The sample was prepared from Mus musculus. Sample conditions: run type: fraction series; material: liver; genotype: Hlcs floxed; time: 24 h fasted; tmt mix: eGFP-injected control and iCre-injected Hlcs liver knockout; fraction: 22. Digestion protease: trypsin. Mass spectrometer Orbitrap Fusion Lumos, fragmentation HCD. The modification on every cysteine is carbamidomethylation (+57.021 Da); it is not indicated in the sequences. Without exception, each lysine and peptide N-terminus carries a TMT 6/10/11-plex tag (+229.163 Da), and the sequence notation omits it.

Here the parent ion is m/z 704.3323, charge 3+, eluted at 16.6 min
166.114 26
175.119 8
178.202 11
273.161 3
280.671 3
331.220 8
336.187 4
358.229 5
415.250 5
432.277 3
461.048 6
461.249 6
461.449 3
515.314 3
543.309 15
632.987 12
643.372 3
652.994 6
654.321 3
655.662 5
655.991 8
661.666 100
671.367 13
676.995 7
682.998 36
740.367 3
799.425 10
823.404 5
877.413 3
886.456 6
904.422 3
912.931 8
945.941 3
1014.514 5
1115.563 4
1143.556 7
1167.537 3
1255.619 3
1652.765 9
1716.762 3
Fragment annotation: 175.119 (y1+ +R), 331.220 (y2+ +R), 166.114 (y2++), 273.161 (y4++ +VD), 358.229 (b2+ +GA), 415.250 (b3+ +G), 543.309 (b4+ +Q), 671.367 (b5+ +Q), 799.425 (b6+ +Q), 886.456 (b7+ +S), 1014.514 (b8+ +Q), 1143.556 (b9+ +E), 1716.762 (b14-CH4SO+), 515.314 (a4+), 643.372 (a5+), 1115.563 (a9+), 682.998 (prec-CH4SO+++)
Potential peptides:
1. GAGQQQSQEM[Oxidation]M[Oxidation]EVDRR - 0.99
Modified residues: oxidation on M10 and oxidation on M11
Molecular formula: C79[13C]4H140N27[15N]O32S2
Calculated monoisotopic mass: 2109.9734 Da
Bond coverage: 11 of 15
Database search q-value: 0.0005
Protein: Protein phosphatase 1 regulatory subunit 7 (Ppp1r7, Q3UM45)
Position in protein: 6-21
Precursor neutral mass: 2109.975 Da
Residues whose order the peaks leave open: G1-A2, M10-E12, V13-D14